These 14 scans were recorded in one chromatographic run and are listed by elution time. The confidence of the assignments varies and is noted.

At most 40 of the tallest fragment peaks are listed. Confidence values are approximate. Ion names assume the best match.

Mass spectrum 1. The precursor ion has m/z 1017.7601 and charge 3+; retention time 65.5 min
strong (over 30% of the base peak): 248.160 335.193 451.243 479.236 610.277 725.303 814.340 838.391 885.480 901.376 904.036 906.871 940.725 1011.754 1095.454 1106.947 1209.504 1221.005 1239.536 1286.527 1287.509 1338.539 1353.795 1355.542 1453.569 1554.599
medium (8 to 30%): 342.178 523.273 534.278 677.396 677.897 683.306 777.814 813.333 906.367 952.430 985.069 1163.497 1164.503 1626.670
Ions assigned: y2 248.160 | y3 335.193 | b3 342.178 | a4 451.243 | b4 479.236 | y5 523.273 | b5 610.277 | y6 683.306 | b6 725.303 | y14²⁺ 777.814 | y15²⁺ 813.333 | y7 814.340 | b7 838.391 | y8 901.376 | y16²⁺ 906.367 | y16²⁺ isotope 906.871 | b8 952.430 | precursor-NH3³⁺ 1011.754 | y10 1095.454 | y20²⁺ 1106.947 | y21²⁺ 1163.497 | y11 1209.504 | y22²⁺ 1221.005 | b11 1239.536 | y23²⁺ 1286.527 | y12 1338.539 | y13 1453.569 | y14 1554.599
Top candidate: VNQHMDINTGEWATDENGHSMC(+57.02)STSTK with an M+1 precursor
Probability correct: 99%
Competing matches: none in contention
Modified residues: carbamidomethylation on C22 | From protein: Uncharacterized protein (NEMVEDRAFT_v1g181774, A7RTM2) | Location: 41-67

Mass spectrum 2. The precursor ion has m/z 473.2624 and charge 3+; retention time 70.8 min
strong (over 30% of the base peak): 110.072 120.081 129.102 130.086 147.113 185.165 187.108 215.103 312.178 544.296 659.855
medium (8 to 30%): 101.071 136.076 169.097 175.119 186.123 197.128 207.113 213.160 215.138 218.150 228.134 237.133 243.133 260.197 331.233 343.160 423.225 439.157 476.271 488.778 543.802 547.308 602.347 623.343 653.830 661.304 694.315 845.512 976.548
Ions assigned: imm(Q) 101.071 | y1-H2O 129.102 | y1-NH3 130.086 | y1 147.113 | a2 187.108 | b2 215.103 | int EI-CO 215.138 | y2 218.150 | int VQ 228.134 | int EI 243.133 | y3 331.233 | int DVQ 343.160 | y8²⁺ 488.778 | y9-H2O²⁺ 543.802 | y9-NH3²⁺ 544.296 | y5 547.308 | y10²⁺ 602.347 | y11²⁺ 659.855 | y7 845.512 | y8 976.548
Top candidate: VDVQMK(+57.02)LSEIAK
Probability correct: 70%
Competing matches: none in contention

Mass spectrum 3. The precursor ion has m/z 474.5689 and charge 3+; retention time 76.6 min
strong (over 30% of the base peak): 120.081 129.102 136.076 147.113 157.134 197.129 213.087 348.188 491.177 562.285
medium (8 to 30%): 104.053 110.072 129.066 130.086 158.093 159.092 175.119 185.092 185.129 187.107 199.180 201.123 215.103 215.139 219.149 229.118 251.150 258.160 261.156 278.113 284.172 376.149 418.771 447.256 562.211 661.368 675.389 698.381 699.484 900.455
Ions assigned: y1-H2O 129.102 | y1-NH3 130.086 | imm(Y) 136.076 | y1 147.113 | a2 157.134 | b2 185.129 | y2 261.156 | y3 348.188 | int PDY 376.149 | y4 447.256 | int PDYD 491.177 | int PDYDA 562.211 | y5 562.285
Top candidate: LAPDYDALDVSNK with an M+1 precursor
Probability correct: 99%
Competing matches: none in contention
Modified residues: none | From protein: Large ribosomal subunit protein uL23 N-terminal domain-containing protein (NEMVEDRAFT_v1g160446, A7RM97) | Location: 138-150

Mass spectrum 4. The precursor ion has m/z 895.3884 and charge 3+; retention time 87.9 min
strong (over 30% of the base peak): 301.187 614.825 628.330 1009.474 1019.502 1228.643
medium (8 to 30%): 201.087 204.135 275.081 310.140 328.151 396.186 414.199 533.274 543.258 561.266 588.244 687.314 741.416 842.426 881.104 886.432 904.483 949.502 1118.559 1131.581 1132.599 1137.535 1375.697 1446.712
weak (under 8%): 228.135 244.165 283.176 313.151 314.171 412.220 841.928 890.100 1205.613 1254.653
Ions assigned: b2 201.087 | y2 204.135 | int IN 228.135 | int NC(+57.02) 275.081 | y3-H2O 283.176 | y3 301.187 | int PTE-H2O 310.140 | b3 314.171 | int PTE 328.151 | y4-H2O 412.220 | b5 588.244 | y6 628.330 | b6 687.314 | y7 741.416 | y8 904.483 | y9 1019.502 | y10 1118.559 | y11 1205.613
Top candidate: AEINC(+57.02)VDNEDGTC(+57.02)SVDYLPTEPGK with an M+1 precursor
Probability correct: 95%
Competing matches: none in contention
Modified residues: carbamidomethylation on C5 and carbamidomethylation on C13 | From protein: Calponin-homology (CH) domain-containing protein (NEMVEDRAFT_v1g239614, A7RNL3) | Location: 2823-2846

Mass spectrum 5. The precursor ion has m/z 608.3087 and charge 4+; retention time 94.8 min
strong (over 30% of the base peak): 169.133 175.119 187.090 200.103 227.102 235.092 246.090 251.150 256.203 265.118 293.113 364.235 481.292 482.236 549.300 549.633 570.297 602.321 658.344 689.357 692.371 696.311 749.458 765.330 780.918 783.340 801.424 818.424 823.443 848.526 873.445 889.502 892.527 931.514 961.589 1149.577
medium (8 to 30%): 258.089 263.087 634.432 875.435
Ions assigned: b2 251.150 | b3 364.235 | y14³⁺ 549.300 | y14³⁺ isotope 549.633 | y5 634.432 | b6 696.311 | y6 749.458 | b7-H2O 765.330 | b7 783.340 | y14²⁺ 823.443 | y7 848.526 | y8 961.589 | y20-NH3²⁺ 1149.577
Top candidate: IHIC(+57.02)DGSPEENQSLVDFLVKK with an M+2 precursor
Probability correct: 80%
Competing matches: IHIC(+57.02)DGSPEEN(+0.98)QSLVDFLVKK with an M+1 precursor - 5%
Either deamidation, or the instrument picked a heavier isotope.
From protein: phosphoenolpyruvate carboxykinase (GTP) (NEMVEDRAFT_v1g103590, A7S418) | Location: 36-56

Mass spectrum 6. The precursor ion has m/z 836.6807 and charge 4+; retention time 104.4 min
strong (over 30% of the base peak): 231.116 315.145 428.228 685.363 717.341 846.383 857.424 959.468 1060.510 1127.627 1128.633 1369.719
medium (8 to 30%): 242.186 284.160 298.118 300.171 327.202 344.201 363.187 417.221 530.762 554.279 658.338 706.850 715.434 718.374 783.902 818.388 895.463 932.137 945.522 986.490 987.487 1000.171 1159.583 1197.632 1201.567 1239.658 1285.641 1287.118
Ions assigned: b2 231.116 | int IW 300.171 | int WQ 315.145 | b3 344.201 | y3 417.221 | int IWQ 428.228 | y8²⁺ 530.762 | y4 554.279 | b5 658.338 | y11²⁺ 685.363 | y5 717.341 | y6 846.383 | y22³⁺ 857.424 | y7 959.468 | b17²⁺ 986.490 | y8 1060.510 | y9 1159.583 | y22²⁺ 1285.641 | y11 1369.719
Top candidate: VMIWQIPEHGLHSNISEPLVTLEYHQNR with an M+3 precursor
Probability correct: 90%
Competing matches: none in contention
Modified residues: none | From protein: Coronin (NEMVEDRAFT_v1g12130, A7SAI2) | Location: 104-131

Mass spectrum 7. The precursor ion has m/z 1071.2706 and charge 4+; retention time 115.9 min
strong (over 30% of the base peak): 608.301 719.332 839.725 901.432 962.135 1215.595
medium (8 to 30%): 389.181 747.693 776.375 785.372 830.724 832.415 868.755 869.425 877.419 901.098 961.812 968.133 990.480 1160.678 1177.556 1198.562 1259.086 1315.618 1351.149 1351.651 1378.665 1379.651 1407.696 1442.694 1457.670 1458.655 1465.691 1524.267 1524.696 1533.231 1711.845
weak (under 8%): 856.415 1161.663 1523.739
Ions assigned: int YPQ 389.181 | y11²⁺ 608.301 | y6 719.332 | b20³⁺ 785.372 | y7 832.415 | b21³⁺ 839.725 | b22³⁺ 877.419 | b23³⁺ 901.098 | b23³⁺ isotope 901.432 | y9 990.480 | b20²⁺ 1177.556 | y11-NH3 1198.562 | y11 1215.595 | b21²⁺ 1259.086 | b22²⁺ 1315.618 | b23²⁺ 1351.149 | b23²⁺ isotope 1351.651 | y12 1378.665 | b24²⁺ 1407.696 | b25-NH3²⁺ 1442.694 | b13-H2O 1458.655 | y13 1465.691 | b26-H2O²⁺ 1523.739
Top candidate: NYPMHLDNSSFLGLDRHDLQYLAISYPQSAISQNNEK with an M+3 precursor
Probability correct: 90%
Competing matches: none in contention
Modified residues: none | From protein: Protein DD3-3 (NEMVEDRAFT_v1g100529, A7S197) | Location: 476-512

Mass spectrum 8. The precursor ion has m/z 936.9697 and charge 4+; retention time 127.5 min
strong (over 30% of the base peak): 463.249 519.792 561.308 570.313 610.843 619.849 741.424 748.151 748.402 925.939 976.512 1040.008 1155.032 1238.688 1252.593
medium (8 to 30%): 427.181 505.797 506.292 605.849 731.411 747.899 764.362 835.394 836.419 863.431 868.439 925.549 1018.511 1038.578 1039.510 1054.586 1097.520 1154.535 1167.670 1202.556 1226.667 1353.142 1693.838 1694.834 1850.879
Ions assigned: int PVDD 427.181 | b9²⁺ 463.249 | b10²⁺ 519.792 | b11-H2O²⁺ 561.308 | b11²⁺ 570.313 | b12-H2O²⁺ 610.843 | b12²⁺ 619.849 | b7 731.411 | y6 764.362 | y23³⁺ 835.394 | y7 863.431 | y16²⁺ 925.939 | y8 976.512 | b21²⁺ 1018.511 | b10 1038.578 | y19²⁺ 1039.510 | y19²⁺ isotope 1040.008 | y21²⁺ 1154.535 | y21²⁺ isotope 1155.032 | y10 1226.667 | b12 1238.688 | y23²⁺ 1252.593 | y16 1850.879
Top candidate: KLGDLGFHGITVPVDDGGIGSGYMEHIIVLEEMSR with an M+3 precursor
Probability correct: 90%
Competing matches: none in contention
Modified residues: none | From protein: Isovaleryl-CoA dehydrogenase, mitochondrial (NEMVEDRAFT_v1g194219, A7SWC2) | Location: 82-116

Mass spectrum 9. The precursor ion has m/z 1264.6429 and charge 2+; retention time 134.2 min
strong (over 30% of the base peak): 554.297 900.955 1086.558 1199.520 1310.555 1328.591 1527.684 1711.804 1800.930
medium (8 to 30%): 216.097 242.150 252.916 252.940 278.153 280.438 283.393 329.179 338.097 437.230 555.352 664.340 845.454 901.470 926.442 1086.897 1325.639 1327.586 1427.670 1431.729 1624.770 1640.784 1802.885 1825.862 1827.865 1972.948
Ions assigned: int TN 216.097 | y2 278.153 | int LTN 329.179 | y4 554.297 | b5 555.352 | y7 926.442 | y10 1199.520 | y11-NH3 1310.555 | y11 1327.586 | y11 isotope 1328.591 | y13 1527.684 | y14 1640.784 | y15 1711.804 | y16 1825.862 | y17 1972.948
Top candidate: LLTNLFNALTVQGSEENEYIMK with an M+1 precursor
Probability correct: 90%
Competing matches: none in contention
Modified residues: none | From protein: Exportin-2 (NEMVEDRAFT_v1g185581, A7S4K7) | Location: 511-532

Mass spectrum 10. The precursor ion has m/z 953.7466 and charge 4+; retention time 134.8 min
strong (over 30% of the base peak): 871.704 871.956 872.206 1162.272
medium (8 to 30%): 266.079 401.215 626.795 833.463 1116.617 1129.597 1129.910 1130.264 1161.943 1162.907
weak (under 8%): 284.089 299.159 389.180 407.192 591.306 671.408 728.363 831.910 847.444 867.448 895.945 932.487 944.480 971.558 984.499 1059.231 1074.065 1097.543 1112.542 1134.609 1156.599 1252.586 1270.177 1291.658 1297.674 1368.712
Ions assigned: y5 591.306 | y6 728.363 | y31⁴⁺ 871.704 | y31⁴⁺ isotope 871.956 | y31⁴⁺ 2nd isotope 872.206 | y8 984.499 | y9 1112.542 | y19²⁺ 1116.617 | y30³⁺ 1129.597 | y31³⁺ 1161.943 | y31³⁺ isotope 1162.272
Top candidate: VDIPPDSTSAVRPEDPSILQLIELIQQQHSEISR with an M+1 precursor
Probability correct: 20%
Competing matches: VDIPPDSTSAVRPEDPSILQ(+0.98)LIELIQQQHSEISR - 10%; VDIPPDSTSAVR(+0.98)PEDPSILQLIELIQQQHSEISR - 5%

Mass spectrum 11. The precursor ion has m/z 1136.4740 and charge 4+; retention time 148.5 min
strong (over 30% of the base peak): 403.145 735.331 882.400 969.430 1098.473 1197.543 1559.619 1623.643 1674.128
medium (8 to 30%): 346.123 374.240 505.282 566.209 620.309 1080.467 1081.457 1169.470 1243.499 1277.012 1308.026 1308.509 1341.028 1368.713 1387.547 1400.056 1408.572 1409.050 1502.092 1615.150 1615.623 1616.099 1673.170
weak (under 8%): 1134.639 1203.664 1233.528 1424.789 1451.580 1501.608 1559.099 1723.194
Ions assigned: no ion series assigned
Top candidate: no reliable match

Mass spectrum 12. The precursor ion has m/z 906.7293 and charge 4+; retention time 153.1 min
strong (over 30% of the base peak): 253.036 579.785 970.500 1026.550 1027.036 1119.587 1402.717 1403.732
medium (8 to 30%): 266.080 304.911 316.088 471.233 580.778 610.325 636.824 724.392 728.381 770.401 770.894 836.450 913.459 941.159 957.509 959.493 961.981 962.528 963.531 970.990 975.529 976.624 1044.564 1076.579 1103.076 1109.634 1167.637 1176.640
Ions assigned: b6-NH3 610.325 | y14²⁺ 770.401 | y17²⁺ 913.459 | y9 962.528 | y9 isotope 963.531 | y19²⁺ 1026.550 | y21²⁺ 1119.587 | y22-NH3²⁺ 1167.637 | y13 1402.717 | y13 isotope 1403.732
Top candidate: QVITNAC(+57.02)ATQAILSVLLNTAHPDIDLGPNLSSFK with an M+2 precursor
Probability correct: 55%
Competing matches: none in contention

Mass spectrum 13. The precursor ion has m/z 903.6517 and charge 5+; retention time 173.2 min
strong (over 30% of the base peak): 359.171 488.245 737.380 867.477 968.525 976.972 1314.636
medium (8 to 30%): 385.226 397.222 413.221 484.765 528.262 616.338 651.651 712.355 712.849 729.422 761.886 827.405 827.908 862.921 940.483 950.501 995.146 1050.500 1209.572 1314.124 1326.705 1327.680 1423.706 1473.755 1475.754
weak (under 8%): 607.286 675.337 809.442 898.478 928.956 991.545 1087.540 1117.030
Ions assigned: int PFN 359.171 | int PLW 397.222 | int PAMI 413.221 | y4 488.245 | int PLWM 528.262 | y5 616.338 | y17³⁺ 651.651 | y12²⁺ 712.355 | y6 729.422 | y13²⁺ 761.886 | y14²⁺ 827.405 | y14²⁺ isotope 827.908 | y15²⁺ 862.921 | b9 867.477 | b10-H2O 950.501 | b10 968.525 | y17²⁺ 976.972 | y8 991.545 | y18²⁺ 1050.500 | y22²⁺ 1314.124 | y22²⁺ isotope 1314.636 | b13 1326.705 | y12 1423.706 | b14 1473.755
Top candidate: VPLGVC(+57.02)AGITPFNFPAMIPLWMFPMAMVC(+57.02)GNTYVIKPSER with an M+2 precursor
Probability correct: 90%
Competing matches: none in contention
Modified residues: carbamidomethylation on C6 and carbamidomethylation on C29 | From protein: methylmalonate-semialdehyde dehydrogenase (CoA acylating) (NEMVEDRAFT_v1g177644, A7RGP1) | Location: 170-209

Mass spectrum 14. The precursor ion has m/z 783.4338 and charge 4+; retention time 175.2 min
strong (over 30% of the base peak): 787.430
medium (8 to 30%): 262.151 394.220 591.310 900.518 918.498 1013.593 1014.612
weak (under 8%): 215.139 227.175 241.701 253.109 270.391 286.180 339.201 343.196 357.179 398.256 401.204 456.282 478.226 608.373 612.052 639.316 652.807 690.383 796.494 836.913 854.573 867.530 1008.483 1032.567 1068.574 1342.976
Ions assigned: no ion series assigned
Top candidate: unknown

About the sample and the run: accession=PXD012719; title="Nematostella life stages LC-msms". The origin of the sample is Nematostella vectensis. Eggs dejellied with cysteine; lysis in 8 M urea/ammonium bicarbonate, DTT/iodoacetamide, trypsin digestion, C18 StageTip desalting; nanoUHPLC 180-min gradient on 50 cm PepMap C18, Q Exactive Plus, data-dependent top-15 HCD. Digest: trypsin. Peptide fragmentation: HCD.